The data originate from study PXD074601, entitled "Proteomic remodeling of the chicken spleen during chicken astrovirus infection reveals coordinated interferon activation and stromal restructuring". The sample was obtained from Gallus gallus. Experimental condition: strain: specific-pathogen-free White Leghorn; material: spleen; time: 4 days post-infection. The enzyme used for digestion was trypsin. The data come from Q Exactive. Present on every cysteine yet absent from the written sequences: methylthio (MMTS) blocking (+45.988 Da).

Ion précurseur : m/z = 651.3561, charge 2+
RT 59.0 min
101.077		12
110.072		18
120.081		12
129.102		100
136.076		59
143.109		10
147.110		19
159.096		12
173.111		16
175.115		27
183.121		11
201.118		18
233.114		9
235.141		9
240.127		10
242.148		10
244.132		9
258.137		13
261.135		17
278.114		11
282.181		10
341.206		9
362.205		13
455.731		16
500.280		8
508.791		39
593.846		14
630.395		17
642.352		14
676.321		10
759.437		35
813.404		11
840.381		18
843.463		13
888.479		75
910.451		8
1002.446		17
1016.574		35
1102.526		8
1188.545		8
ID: DGIKEETIQLR
Estimated confidence: 99%
Explained intensity: 30%
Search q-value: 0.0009
Taxon: Gallus gallus
Residues the ladder does not order: G2-I3, T7-R11
Ion assignments: y7 (888.479), y8(2+) (508.791), y8 (1016.574), y6 (759.437), y5 (630.395), y10(2+) (593.846), parent-18(2+) (642.352), y8-17(2+) (500.280)